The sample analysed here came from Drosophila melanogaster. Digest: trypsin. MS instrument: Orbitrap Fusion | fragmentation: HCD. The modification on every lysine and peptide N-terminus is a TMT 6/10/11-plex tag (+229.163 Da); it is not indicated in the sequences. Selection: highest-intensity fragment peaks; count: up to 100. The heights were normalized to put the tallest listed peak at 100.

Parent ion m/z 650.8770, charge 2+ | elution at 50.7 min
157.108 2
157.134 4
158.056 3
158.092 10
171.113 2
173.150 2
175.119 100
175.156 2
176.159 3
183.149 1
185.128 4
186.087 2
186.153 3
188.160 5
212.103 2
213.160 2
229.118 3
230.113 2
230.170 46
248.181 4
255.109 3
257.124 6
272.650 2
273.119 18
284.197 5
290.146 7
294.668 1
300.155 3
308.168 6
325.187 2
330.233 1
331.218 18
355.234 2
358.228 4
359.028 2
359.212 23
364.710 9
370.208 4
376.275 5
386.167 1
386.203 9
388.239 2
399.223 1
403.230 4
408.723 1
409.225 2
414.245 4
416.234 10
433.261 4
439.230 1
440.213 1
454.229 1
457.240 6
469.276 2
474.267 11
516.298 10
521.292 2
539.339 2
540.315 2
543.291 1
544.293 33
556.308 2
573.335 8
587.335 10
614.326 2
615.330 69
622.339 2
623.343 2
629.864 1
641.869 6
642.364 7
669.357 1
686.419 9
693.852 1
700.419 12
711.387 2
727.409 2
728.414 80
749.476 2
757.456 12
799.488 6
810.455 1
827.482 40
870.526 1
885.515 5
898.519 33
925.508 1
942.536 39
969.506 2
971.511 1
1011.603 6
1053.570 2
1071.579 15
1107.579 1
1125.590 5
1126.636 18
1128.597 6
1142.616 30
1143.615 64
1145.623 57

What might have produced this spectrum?
EGQALVALDR
How sure: almost certain, 99%

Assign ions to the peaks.
* 175.119 = y1
* 290.146 = y2
* 403.230 = y3
* 474.267 = y4
* 573.335 = y5
* 686.419 = y6
* 757.456 = y7
* 885.515 = y8
* 942.536 = y9
* 359.212 = b1
* 416.234 = b2
* 544.293 = b3
* 615.330 = b4
* 728.414 = b5
* 827.482 = b6
* 898.519 = b7
* 1011.603 = b8
* 1126.636 = b9
* 157.108 = y1-H2O
* 158.092 = y1-NH3
* 273.119 = y2-NH3
* 386.203 = y3-NH3
* 457.240 = y4-NH3
* 556.308 = y5-NH3
* 925.508 = y9-NH3
* 711.387 = b5-NH3
* 810.455 = b6-NH3
* 331.218 = a1
* 388.239 = a2
* 516.298 = a3
* 587.335 = a4
* 700.419 = a5
* 799.488 = a6
* 870.526 = a7
* 641.869 = parent-H2O++
* 642.364 = parent-NH3++
* 157.134 = AL-CO internal
* 171.113 = VA internal
* 185.128 = AL internal
* 186.087 = GQ internal
* 213.160 = LV internal
* 229.118 = LD internal
* 257.124 = GQA internal
* 284.197 = ALV internal
* 300.155 = ALD internal
* 355.234 = ALVA internal
* 370.208 = GQAL internal
* 399.223 = VALD internal
* 230.170 = tag ion